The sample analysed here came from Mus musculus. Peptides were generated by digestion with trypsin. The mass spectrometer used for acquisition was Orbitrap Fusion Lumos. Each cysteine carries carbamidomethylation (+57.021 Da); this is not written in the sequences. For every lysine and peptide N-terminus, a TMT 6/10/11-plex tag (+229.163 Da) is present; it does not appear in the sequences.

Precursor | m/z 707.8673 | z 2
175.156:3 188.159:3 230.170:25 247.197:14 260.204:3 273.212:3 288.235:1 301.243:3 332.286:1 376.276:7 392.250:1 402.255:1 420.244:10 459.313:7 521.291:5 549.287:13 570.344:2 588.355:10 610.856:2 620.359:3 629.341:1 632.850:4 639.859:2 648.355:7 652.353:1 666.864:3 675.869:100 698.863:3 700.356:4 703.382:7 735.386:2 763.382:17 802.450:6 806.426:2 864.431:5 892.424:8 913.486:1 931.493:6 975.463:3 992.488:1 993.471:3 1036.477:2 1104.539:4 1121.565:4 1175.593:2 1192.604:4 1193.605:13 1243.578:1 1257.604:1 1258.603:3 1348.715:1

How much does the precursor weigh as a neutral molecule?
Multiplying (m/z − 1.00728) by 2 gives a neutral mass of 1413.720 Da.

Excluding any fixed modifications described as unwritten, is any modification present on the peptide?
Yes. On the peptide: oxidation to kynurenine on W1 and oxidation on M6.

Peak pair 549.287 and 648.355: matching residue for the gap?
The observed gap, 99.068, agrees with the residue mass of valine (V), 99.068.

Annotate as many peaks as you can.
376.28 = y1+ +K, 652.35 = y3+ +EM[+15.9949], 420.24 = b1+ +W[+3.9949], 549.29 = b2+ +E, 648.36 = b3+ +V, 763.38 = b4+ +D, 892.42 = b5+ +E, 459.31 = y2-CH4SO+, 588.36 = y3-CH4SO+, 703.38 = y4-CH4SO+, 802.45 = y5-CH4SO+, 931.49 = y6-CH4SO+, 975.46 = b6-CH4SO+, 392.25 = a1+, 521.29 = a2+, 620.36 = a3+, 735.39 = a4+, 864.43 = a5+, 675.87 = precursor-CH4SO++, 698.86 = precursor-H2O++, 230.17 = whole tag

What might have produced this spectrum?
W[+3.9949]EVDEM[+15.9949]K (probable)

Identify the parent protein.
Calnexin (Canx, P35564), residues 105 to 111.